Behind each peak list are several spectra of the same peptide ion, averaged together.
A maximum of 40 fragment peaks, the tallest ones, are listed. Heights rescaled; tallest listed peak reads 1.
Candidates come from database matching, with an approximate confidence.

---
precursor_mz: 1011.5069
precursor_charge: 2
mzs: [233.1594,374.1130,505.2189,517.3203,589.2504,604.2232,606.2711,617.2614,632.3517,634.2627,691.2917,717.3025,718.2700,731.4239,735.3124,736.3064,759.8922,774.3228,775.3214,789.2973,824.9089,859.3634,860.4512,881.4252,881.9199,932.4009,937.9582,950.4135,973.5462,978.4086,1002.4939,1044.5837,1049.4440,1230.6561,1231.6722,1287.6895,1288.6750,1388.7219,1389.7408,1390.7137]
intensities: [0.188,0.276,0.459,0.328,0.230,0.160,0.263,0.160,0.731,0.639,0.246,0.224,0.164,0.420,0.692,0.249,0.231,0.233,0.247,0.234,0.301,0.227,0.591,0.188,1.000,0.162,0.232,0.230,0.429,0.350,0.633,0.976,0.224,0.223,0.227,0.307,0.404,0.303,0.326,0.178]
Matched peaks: a2 (233.1594) | int DEE (374.1130) | b4 (505.2189) | y4 (517.3203) | a5 (606.2711) | y5 (632.3517) | b5 (634.2627) | b6-H2O (717.3025) | y6 (731.4239) | b6 (735.3124) | b6 13C (736.3064) | b7-H2O (774.3228) | y7 (860.4512) | y15 2+ (881.4252) | y16 2+ (937.9582) | a8 (950.4135) | y8 (973.5462) | b8 (978.4086) | parent-H2O 2+ (1002.4939) | y9 (1044.5837) | b9 (1049.4440) | y10 (1230.6561) | y10 13C (1231.6722) | y11 (1287.6895) | y11 13C (1288.6750) | y12 (1388.7219) | y12 13C (1389.7408)
Proposed sequence: FLDEETGWALEVDELKK (high)
Mods: none; Formula: C92H140N20O31; Monoisotopic mass: 2020.9993 Da; Explained intensity: 75%; Order not shown by the fragments: D3-E4, E14-K17

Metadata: Derived from Zea mays. Frag. method: CID.